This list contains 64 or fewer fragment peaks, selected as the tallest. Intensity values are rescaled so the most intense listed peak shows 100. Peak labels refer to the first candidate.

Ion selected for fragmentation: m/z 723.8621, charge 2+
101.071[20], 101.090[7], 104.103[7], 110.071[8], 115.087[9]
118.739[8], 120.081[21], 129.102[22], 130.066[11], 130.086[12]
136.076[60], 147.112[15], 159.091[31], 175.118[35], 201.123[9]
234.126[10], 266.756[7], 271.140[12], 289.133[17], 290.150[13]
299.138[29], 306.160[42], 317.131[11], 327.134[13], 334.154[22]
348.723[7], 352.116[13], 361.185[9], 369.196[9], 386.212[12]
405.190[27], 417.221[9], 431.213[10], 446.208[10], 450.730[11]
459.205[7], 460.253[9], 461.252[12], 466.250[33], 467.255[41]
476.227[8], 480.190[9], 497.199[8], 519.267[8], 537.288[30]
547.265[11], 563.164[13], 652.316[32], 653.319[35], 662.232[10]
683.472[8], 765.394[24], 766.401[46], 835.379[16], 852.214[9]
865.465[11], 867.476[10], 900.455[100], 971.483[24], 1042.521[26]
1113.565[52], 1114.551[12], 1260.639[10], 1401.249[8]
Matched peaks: 175.118 -> y1 +R; 386.212 -> y3 +PN; 900.455 -> y8; 450.730 -> y8++; 971.483 -> y9 +A; 1042.521 -> y10 +A; 1113.565 -> y11 +A; 1260.639 -> y12 +F; 334.154 -> b2 +WF; 405.190 -> b3 +A; 476.227 -> b4 +A; 547.265 -> b5 +A; 306.160 -> a2; 519.267 -> a5; 290.150 -> int. FAA; 361.185 -> int. FAAA; 101.071 -> immonium Q; 120.081 -> immonium F; 159.091 -> immonium W
Top candidate: WFAAAPTSTQPNR, probability 0.99
Chemical formula: C65H95N19O19
Share of listed intensity explained: 41%
Cleavages seen: 7 of 12
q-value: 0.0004
Source protein: Uncharacterized protein (AXG93_458s1040, A0A176VXB4)
Residues: 169-181
Taxon: Marchantia polymorpha
Neutral mass: 1445.710 Da
Residues the ladder does not order: P6-Q10, P11-N12

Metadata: Biological source: Marchantia polymorpha. Sample details: run type: fraction series; material: thallus with rhizoids; pooled conditions: Tak-1, Tak-2, Mpfer-1, Mpmri-1; extract: strong cation exchange fractionation; fraction: SCX fraction 7. Digestion: trypsin. Precursors were fragmented using HCD; instrument: Q Exactive Plus.